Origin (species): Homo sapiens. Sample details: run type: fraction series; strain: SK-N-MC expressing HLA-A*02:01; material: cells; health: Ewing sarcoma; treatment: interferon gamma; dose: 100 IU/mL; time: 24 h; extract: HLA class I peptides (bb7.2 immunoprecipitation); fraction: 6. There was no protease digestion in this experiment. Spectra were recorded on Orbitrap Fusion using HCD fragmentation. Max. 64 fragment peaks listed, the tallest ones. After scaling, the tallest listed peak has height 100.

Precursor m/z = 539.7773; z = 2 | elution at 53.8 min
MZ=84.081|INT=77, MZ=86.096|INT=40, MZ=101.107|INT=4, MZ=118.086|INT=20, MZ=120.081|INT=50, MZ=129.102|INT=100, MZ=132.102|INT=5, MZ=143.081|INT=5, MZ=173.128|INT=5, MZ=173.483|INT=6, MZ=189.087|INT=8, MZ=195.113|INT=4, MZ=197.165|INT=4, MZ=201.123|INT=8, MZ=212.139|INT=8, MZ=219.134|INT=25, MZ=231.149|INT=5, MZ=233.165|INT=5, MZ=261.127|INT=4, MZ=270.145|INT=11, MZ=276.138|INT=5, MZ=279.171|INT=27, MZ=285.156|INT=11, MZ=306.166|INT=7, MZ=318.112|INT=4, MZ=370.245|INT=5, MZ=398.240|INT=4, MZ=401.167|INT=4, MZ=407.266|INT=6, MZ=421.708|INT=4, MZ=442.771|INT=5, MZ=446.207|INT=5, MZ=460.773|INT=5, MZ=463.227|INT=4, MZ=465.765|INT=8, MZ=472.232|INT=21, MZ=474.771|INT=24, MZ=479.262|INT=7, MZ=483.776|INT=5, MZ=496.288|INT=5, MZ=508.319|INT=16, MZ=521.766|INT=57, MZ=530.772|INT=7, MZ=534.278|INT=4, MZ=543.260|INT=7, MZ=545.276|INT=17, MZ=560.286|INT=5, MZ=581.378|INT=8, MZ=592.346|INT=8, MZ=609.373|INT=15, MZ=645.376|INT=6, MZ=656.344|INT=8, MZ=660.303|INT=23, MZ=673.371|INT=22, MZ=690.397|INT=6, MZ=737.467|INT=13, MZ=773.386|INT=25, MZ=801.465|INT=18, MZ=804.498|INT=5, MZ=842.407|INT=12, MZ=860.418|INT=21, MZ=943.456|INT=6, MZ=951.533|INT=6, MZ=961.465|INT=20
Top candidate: KMADVDISTV [99%]
Modified residues: none | Elemental formula: C45H79N11O17S | Explained intensity: 40% | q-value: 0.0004 | Protein's organism: Homo sapiens
Assigned peaks: 84.08 is imm K-NH3; 86.10 is imm L/I; 219.13 is y2+; 773.39 is b7+; 660.30 is b6+; 472.23 is b9-H2O++; 860.42 is b8+; 961.47 is b9+; 118.09 is y1+; 545.28 is b5+; 842.41 is b8-H2O+; 201.12 is y2-H2O+; 306.17 is y3+; 530.77 is parent-H2O++; 943.46 is b9-H2O+; 446.21 is b4+; 101.11 is a1+; 318.11 is int. MAD; 401.17 is int. ADVD; 421.71 is b8-H2O++; 534.28 is y5+
Further peaks fit a co-eluting peptide: KM[+15.9949]LGNIKFI [z=2] - 132.10 is y1+; 276.14 is b2+; 279.17 is y2+; 407.27 is y3+; 560.29 is b5+; 673.37 is b6+; 801.47 is b7+; 804.50 is y7+; 951.53 is y8+